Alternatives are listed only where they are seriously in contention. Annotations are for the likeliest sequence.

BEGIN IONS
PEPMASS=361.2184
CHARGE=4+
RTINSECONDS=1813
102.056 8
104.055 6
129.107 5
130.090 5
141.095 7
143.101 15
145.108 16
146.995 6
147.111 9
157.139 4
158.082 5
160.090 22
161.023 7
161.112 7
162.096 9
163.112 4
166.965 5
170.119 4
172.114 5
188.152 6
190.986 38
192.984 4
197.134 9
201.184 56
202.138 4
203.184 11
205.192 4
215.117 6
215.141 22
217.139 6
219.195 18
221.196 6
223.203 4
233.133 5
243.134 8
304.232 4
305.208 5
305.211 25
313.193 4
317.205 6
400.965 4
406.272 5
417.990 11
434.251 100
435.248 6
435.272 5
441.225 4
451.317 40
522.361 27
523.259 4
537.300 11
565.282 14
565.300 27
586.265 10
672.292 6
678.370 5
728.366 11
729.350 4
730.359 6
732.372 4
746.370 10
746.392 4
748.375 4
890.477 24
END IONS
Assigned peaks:
m/z 451.317: y1 +K[+304.2054]
m/z 522.361: y2 +A
m/z 434.251: b1 +[+304.2054]-E
m/z 565.300: b2 +M
m/z 678.370: b3 +L
m/z 537.300: a2
m/z 102.056: imm(E)
m/z 104.055: imm(M)
m/z 305.211: intact tag
Potential peptides:
* [+304.2054]-EMLELAK[+304.2054] 0.85
* [+304.2054]-EMLEALK[+304.2054] 0.10
PTMs: an iTRAQ 8-plex tag on the N-terminus and an iTRAQ 8-plex tag on K7; Monoisotopic mass: 1440.8472 Da; Mass error: -1.8 ppm; Matched intensity: 34%; Protein: 26S proteasome non-ATPase regulatory subunit 14 (Psmd14, O35593); Protein's organism: Mus musculus; Precursor neutral mass: 1440.844 Da; Order not fixed by the main ion series: E4-L5

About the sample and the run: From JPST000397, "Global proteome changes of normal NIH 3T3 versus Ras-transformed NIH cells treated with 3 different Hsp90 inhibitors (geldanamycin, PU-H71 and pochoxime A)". The sample was taken from Mus musculus. The sample: material: cultured fibroblast cells; time: 24 h treatment; medium: DMEM with 10% fetal bovine serum; mixed in run: normal NIH-3T3 and Ras-transformed NIH-3T3 cells treated with vehicle (DMSO), geldanamycin, PU-H71 or pochoxime A. Digestion protease: trypsin. The data come from TripleTOF 5600.